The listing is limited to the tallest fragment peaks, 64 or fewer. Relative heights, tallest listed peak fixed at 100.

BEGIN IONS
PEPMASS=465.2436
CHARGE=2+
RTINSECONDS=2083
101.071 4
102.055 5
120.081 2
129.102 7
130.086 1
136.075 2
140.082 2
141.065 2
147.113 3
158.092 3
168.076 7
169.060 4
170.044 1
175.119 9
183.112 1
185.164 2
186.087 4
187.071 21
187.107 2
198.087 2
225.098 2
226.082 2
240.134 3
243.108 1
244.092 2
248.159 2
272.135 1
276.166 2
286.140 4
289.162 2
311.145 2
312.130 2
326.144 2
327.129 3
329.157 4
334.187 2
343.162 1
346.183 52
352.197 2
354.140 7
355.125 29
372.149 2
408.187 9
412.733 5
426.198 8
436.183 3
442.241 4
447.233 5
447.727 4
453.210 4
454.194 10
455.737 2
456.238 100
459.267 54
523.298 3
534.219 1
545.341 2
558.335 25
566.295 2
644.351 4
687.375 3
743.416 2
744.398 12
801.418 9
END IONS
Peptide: QGGEVIGNR
Confidence in the match: high
Molecular formula: C37H64N14O14
Calculated monoisotopic mass: 928.4726 Da
Error: +0.0 ppm
Share of listed intensity explained: 80%
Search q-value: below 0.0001
Ions assigned: 175.119 [y(1)], 289.162 [y(2)], 346.183 [y(3)], 459.267 [y(4)], 558.335 [y(5)], 687.375 [y(6)], 744.398 [y(7)], 801.418 [y(8)], 186.087 [b(2)], 243.108 [b(3)], 372.149 [b(4)], 272.135 [y(2)-NH3], 329.157 [y(3)-NH3], 442.241 [y(4)-NH3], 168.076 [b(2)-H2O], 169.060 [b(2)-NH3], 225.098 [b(3)-H2O], 226.082 [b(3)-NH3], 354.140 [b(4)-H2O], 355.125 [b(4)-NH3], 453.210 [b(5)-H2O], 454.194 [b(5)-NH3], 566.295 [b(6)-H2O], 101.071 [a(1)], 158.092 [a(2)], 456.238 [p-H2O^2], 187.071 [internal GE], 244.092 [internal GGE], 286.140 [internal GEV], 343.162 [internal GGEV], 102.055 [immonium E]

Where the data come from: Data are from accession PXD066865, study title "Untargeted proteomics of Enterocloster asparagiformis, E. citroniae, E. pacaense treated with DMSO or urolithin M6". Experimental condition: material: cell lysate; treatment: vehicle (DMSO); time: 4 h. enzyme=trypsin. For these measurements the instrument was Orbitrap Fusion.